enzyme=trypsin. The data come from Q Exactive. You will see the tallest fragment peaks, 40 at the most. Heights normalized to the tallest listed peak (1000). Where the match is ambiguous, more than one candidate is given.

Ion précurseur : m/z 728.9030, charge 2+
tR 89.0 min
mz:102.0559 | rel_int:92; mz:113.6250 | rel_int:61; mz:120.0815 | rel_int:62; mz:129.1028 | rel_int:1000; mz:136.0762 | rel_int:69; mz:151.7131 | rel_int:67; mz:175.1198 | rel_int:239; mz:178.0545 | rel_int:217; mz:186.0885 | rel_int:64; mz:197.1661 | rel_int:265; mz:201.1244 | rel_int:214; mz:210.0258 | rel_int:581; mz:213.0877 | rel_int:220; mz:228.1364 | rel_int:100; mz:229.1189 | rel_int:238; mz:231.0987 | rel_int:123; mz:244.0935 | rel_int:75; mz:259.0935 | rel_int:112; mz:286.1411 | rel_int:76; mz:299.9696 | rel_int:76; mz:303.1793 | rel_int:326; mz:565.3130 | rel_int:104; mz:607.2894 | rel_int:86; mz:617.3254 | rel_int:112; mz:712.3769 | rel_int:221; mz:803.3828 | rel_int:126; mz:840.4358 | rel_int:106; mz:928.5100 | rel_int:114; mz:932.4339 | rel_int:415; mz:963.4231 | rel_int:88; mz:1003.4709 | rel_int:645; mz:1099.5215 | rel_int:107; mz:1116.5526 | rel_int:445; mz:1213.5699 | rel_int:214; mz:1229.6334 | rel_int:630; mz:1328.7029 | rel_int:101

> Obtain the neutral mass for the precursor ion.
By the relation M = (m/z − 1.00728) × 2, M is 1455.791 Da.

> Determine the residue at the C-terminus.
The residue is arginine (R).

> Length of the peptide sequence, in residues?
A total of 13 residues.

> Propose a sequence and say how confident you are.
1. KVLLAEADELAER - 99%

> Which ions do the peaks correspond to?
102.0559 Imm-E
175.1198 y1
617.3254 y5
803.3828 y7
932.4339 y8
1003.4709 y9
1099.5215 y10-NH3
1116.5526 y10
1229.6334 y11
1328.7029 y12

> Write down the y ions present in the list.
y1, y5, y7, y8, y9, y10, y11 and y12.